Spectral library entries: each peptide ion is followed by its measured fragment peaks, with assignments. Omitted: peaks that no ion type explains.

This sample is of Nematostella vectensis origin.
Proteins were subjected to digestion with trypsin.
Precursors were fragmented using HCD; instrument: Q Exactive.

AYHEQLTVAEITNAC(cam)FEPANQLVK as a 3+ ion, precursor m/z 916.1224
201.0868 10 internal AE
216.0979 9 internal TN
246.1819 8 y2
287.1345 11 internal TNA
372.1662 10 b3
385.2323 9 y7(2+)
411.1982 10 internal PANQ
437.1497 9 internal C(cam)FE
501.2068 9 b4
507.2573 10 b9(2+)
524.2820 11 internal PANQL
571.7772 14 b10(2+)
601.3678 8 y5
623.3491 7 internal PANQLV
629.2658 11 b5
678.8460 9 b12(2+)
742.3550 16 b6
769.4561 100 y7
825.3867 13 b7-H2O
843.4050 13 b7
880.4922 8 y8-H2O
898.5012 27 y8
924.4579 22 b8-H2O
942.4638 19 b8
1013.5017 25 b9
1045.5684 33 y9
1142.5476 43 b10
1205.5986 30 y10
1255.6300 10 b11
1276.6343 11 y11
1329.6519 11 y23-NH3(2+)
1390.6780 11 y12
1491.7423 10 y13
Estimated probability: 99%

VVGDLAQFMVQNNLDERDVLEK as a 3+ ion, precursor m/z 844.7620
199.1440 42 b2
258.1445 15 y2-H2O
272.1237 24 internal VGD
276.1567 10 y2
357.1754 16 internal GDLA
371.1920 19 b4
385.2077 16 internal VGDL
389.2401 18 y3
488.3081 14 y4
736.8704 9 y12(2+)
786.4076 16 y13(2+)
851.9244 31 y14(2+)
888.4784 21 y7
925.4582 50 y15(2+)
956.4800 12 b17-H2O(2+)
980.4825 10 y16-H2O(2+)
980.9767 25 y16-NH3(2+)
989.4880 31 y16(2+)
1003.5092 11 y8
1025.0063 58 y17(2+)
1081.5515 19 y18(2+)
1139.0605 11 y19(2+)
1159.0647 11 y20-NH3(2+)
1167.5732 100 y20(2+)
1217.1135 10 y21(2+)
1230.6207 9 y10
1327.6461 10 y11-NH3
1344.6725 17 y11
1455.7051 10 y12-NH3
1472.7379 17 y12
1571.8064 13 y13
1702.8386 12 y14
Estimated probability: 99%